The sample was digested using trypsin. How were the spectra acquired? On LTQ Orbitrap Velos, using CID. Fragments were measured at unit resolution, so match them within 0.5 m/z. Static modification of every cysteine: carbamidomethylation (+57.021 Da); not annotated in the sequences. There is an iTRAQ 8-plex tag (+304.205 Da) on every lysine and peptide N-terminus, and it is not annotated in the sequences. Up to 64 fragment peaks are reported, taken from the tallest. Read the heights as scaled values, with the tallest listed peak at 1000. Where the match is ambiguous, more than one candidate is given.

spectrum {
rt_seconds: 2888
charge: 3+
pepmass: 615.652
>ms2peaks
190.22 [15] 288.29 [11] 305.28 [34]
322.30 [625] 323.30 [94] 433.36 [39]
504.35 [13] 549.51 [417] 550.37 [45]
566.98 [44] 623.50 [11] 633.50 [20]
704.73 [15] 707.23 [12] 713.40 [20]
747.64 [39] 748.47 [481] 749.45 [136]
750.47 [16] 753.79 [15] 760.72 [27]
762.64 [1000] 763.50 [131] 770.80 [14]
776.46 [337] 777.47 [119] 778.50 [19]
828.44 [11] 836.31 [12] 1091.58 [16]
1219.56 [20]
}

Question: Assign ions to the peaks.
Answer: 322.30 (y_2 +FR), 713.40 (y_5 +IYD), 828.44 (y_6 +D), 549.51 (y_8^2 +IR), 433.36 (b_1 +Q), 504.35 (b_2 +A), 748.47 (b_4 +ED), 566.98 (b_7^2 +IRD), 762.64 (b_10^2 +IYD), 305.28 (y_2-17), 749.45 (b_4 iso1)

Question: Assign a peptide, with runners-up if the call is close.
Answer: QAEDIRDIYDFR
ID confidence: 99%

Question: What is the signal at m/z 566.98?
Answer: m/z 566.98 is assigned as b_7^2, that is, the first 7 residues (QAEDIRD), charge 2+.

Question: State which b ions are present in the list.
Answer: b1, b2, b4, b7 and b10.

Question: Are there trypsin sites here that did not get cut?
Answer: 1, on the C-terminal side of R6.